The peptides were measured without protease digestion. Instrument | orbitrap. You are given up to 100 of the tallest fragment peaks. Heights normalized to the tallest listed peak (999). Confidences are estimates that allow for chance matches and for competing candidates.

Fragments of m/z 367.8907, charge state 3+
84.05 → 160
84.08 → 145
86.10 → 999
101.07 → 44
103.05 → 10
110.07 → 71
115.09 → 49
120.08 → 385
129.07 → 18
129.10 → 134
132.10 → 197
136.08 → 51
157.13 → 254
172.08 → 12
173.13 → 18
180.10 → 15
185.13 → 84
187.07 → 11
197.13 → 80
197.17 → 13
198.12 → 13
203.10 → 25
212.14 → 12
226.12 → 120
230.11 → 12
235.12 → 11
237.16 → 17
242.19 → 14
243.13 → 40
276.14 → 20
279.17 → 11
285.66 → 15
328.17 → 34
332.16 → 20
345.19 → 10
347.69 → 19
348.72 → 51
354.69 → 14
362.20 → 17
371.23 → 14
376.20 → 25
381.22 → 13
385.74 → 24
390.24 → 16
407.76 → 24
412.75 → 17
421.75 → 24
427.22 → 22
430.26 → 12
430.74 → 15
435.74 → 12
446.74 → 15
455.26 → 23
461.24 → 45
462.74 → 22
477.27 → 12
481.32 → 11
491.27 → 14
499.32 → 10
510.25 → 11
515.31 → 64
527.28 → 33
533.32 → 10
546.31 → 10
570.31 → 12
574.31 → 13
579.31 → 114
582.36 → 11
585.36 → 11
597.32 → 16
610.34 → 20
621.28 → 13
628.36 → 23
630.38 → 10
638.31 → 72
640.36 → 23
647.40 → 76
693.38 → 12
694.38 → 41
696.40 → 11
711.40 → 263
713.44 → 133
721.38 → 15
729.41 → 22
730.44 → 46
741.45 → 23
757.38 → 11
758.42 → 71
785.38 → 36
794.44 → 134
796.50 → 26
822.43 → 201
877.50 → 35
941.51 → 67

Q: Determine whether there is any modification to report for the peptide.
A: No modification to report.

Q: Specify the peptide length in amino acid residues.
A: Residue count: 9.

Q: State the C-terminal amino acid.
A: Leucine or isoleucine, L/I.

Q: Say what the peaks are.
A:
* 132.10 = y1
* 430.74 = y7++
* 242.19 = b2
* 499.32 = b4
* 628.36 = b5
* 741.45 = b6
* 371.23 = b6++
* 421.75 = b7++
* 243.13 = y2-NH3
* 481.32 = b4-H2O
* 412.75 = b7-H2O++
* 477.27 = b8-NH3++
* 84.05 = immonium E-H2O
* 84.08 = immonium K-NH3
* 86.10 = immonium L/I
* 101.07 = immonium Q

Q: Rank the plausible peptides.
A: KLKEEITQL [strong]; else KIKEEITQL [very weak]
The I/L forms fit the peaks equally well.

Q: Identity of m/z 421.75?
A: The ion b7++ gives the peak at m/z 421.75; it corresponds to the first 7 residues (KLKEEIT), charge 2+.

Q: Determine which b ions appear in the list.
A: b2, b4, b5, b6 and b7.